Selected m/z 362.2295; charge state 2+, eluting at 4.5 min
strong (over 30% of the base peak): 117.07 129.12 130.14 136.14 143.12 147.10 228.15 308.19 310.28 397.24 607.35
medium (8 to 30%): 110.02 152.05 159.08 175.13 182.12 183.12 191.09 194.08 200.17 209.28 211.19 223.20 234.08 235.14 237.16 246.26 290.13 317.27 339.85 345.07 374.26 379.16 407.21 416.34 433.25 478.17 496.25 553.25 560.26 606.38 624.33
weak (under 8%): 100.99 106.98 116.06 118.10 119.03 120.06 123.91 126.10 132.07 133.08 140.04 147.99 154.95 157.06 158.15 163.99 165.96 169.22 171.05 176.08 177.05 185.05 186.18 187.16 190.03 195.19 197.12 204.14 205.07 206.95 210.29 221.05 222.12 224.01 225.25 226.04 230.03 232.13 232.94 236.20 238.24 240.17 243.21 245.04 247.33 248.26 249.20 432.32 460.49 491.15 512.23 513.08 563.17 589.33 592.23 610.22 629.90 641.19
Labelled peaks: 175.13 y1; 246.26 y2; 317.27 y3; 416.34 y4; 211.19 b2; 308.19 b3; 407.21 b4; 158.15 y1-NH3; 228.15 y2-H2O; 496.25 y5-NH3; 290.13 b3-H2O; 183.12 a2
Suggested sequence: IPPVAAR
Match confidence: probable, 90%
Mods: none
Formula: C33H58N10O8
Calculated mass: 722.4439 Da
Error: +0.7 ppm
Bonds covered: 5 of 6
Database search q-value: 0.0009
Measured neutral mass: 722.444 Da
Order taken from the database: I1-P2

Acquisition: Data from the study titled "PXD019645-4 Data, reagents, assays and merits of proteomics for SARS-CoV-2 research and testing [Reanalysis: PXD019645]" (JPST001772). The proteins had been digested by trypsin. Source instrument: Orbitrap Fusion Lumos. Expect fragment mass errors of up to 0.5 m/z.